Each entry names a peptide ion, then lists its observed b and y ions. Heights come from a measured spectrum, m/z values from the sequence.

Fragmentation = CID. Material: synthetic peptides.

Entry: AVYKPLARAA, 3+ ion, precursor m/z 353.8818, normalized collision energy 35
171.1128   301 [b(2)]; 299.6872   14 [y(6)²⁺]
336.7076   27 [b(6)²⁺]; 363.7347   27 [y(7)²⁺]
388.2303   41 [y(4)]; 445.2664   999 [y(8)²⁺]
494.8005   123 [y(9)²⁺]; 598.3671   219 [y(6)]

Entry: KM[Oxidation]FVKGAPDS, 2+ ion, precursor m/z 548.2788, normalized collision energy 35
276.1376   73 [b(2)]; 318.1296   707 [y(3)]
389.1667   49 [y(4)]; 423.2061   49 [b(3)]
438.2440   97 [b(8)²⁺]; 446.1881   73 [y(5)]
484.2313   146 [y(9)²⁺]; 495.7575   999 [b(9)²⁺]
522.2745   122 [b(4)]; 574.2831   195 [y(6)]
650.3694   317 [b(5)]; 673.3515   146 [y(7)]
707.3909   24 [b(6)]; 778.4280   560 [b(7)]
820.4199   487 [y(8)]; 967.4553   731 [y(9)]

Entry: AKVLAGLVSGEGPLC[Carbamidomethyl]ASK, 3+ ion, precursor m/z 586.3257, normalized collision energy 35
200.1394   30 [b(2)]; 234.1448   110 [y(2)]
242.1681   10 [b(5)²⁺]; 270.6788   20 [b(6)²⁺]
299.2078   30 [b(3)]; 305.1819   160 [y(3)]
327.2209   20 [b(7)²⁺]; 338.1783   320 [y(6)²⁺]
366.6891   420 [y(7)²⁺]; 376.7551   120 [b(8)²⁺]
412.2918   180 [b(4)]; 420.2711   150 [b(9)²⁺]
431.2104   90 [y(8)²⁺]; 448.7818   30 [b(10)²⁺]
459.7211   310 [y(9)²⁺]; 465.2126   240 [y(4)]
483.3289   180 [b(5)]; 503.2371   609 [y(10)²⁺]
513.3031   470 [b(11)²⁺]; 540.3504   70 [b(6)]
541.8138   569 [b(12)²⁺]; 552.7713   210 [y(11)²⁺]
578.2966   70 [y(5)]; 609.3134   50 [y(12)²⁺]
637.8241   220 [y(13)²⁺]; 646.8823   110 [b(14)²⁺]
653.4344   440 [b(7)]; 673.3427   200 [y(14)²⁺]
675.3494   809 [y(6)]; 726.8976   110 [b(15)²⁺]
729.8847   50 [y(15)²⁺]; 732.3709   999 [y(7)]
752.5029   599 [b(8)]; 762.4161   220 [b(16)²⁺]
779.4189   70 [y(16)²⁺]; 805.9322   80 [b(17)²⁺]
839.5349   220 [b(9)]; 843.4664   20 [y(17)²⁺]
861.4135   200 [y(8)]; 896.5564   60 [b(10)]
918.4349   260 [y(9)]; 1005.4670   320 [y(10)]
1025.5990   150 [b(11)]; 1082.6205   100 [b(12)]
1104.5354   10 [y(11)]

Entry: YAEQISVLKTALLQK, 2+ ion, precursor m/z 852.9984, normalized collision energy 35
275.1714   50 [y(2)]; 364.1503   90 [b(3)]
388.2554   140 [y(3)]; 457.8053   10 [y(8)²⁺]
492.2089   140 [b(4)]; 501.3395   110 [y(4)]
516.7899   40 [b(9)²⁺]; 550.8555   20 [y(10)²⁺]
572.3766   100 [y(5)]; 602.8323   20 [b(11)²⁺]
605.2930   140 [b(5)]; 607.3976   40 [y(11)²⁺]
659.3743   40 [b(12)²⁺]; 671.4268   220 [y(12)²⁺]
673.4243   350 [y(6)]; 692.3250   40 [b(6)]
715.9163   20 [b(13)²⁺]; 735.9481   310 [y(13)²⁺]
771.4667   150 [y(14)²⁺]; 779.9456   30 [b(14)²⁺]
791.3934   120 [b(7)]; 801.5193   410 [y(7)]
904.4775   110 [b(8)]; 914.6033   529 [y(8)]
1013.6718   240 [y(9)]; 1032.5724   30 [b(9)]
1100.7037   999 [y(10)]; 1133.6201   70 [b(10)]
1204.6572   80 [b(11)]; 1213.7878   270 [y(11)]
1317.7413   120 [b(12)]; 1341.8464   40 [y(12)]
1430.8253   130 [b(13)]; 1541.9261   10 [y(14)]
1558.8839   60 [b(14)]

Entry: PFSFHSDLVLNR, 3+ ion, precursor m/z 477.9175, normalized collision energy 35
175.1190   26 [y(1)]; 245.1284   143 [b(2)]
251.1608   13 [y(4)²⁺]; 289.1619   65 [y(2)]
307.7029   13 [y(5)²⁺]; 308.6476   208 [b(5)²⁺]
332.1605   26 [b(3)]; 352.1635   156 [b(6)²⁺]
402.2459   532 [y(3)]; 408.7323   26 [y(7)²⁺]
409.6770   493 [b(7)²⁺]; 466.2191   545 [b(8)²⁺]
501.3144   454 [y(4)]; 515.7533   104 [b(9)²⁺]
550.7960   91 [y(9)²⁺]; 572.2953   26 [b(10)²⁺]
594.3120   999 [y(10)²⁺]; 614.3984   208 [y(5)]
616.2878   78 [b(5)]; 667.8462   753 [y(11)²⁺]
729.4254   584 [y(6)]; 816.4574   221 [y(7)]
818.3468   39 [b(7)]; 931.4308   65 [b(8)]
1030.4993   26 [b(9)]